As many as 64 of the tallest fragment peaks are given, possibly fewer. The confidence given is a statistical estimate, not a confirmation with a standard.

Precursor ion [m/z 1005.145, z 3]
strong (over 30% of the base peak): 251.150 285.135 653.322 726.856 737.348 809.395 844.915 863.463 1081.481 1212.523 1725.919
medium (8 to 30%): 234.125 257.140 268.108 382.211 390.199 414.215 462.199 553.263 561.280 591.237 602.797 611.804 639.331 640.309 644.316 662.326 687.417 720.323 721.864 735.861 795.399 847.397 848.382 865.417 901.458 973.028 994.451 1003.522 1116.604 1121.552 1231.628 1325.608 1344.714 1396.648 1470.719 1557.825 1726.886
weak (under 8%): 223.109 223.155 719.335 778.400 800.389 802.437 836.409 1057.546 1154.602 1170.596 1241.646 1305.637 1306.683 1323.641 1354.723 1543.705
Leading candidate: LHYIGH[+57.0215]SQGATTFFALMSEQPSYNEK
Estimated confidence: 0.70
Ions assigned:
y6	737.348
b15²⁺	844.915
y9	1081.481
b12-H2O²⁺	653.322
y10	1212.523
b2	251.150
b14²⁺	809.395
b13-H2O²⁺	726.856
b13²⁺	735.861
y7-NH3	848.382
b12²⁺	662.326
y11	1325.608
y3	390.199
y12	1396.648
b3	414.215
y8	994.451
b16²⁺	901.458
b11²⁺	611.804
y6-NH3	720.323
y4	553.263
b10²⁺	561.280
b10	1121.552
b11-H2O²⁺	602.797
y7-H2O	847.397
int(PSYN)	462.199
b13	1470.719
b6	778.400
b12	1323.641
y13	1543.705
b12-H2O	1305.637
b15-NH3²⁺	836.409
y6-H2O	719.335
a2	223.155
b14-H2O²⁺	800.389

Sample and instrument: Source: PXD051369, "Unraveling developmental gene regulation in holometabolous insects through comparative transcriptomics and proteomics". Sample organism: Bombyx mori. Recorded for this sample: material: whole animal; time: egg, freshly laid (white); stage: egg. Digestion: trypsin. These are HCD spectra acquired on Orbitrap Exploris 480.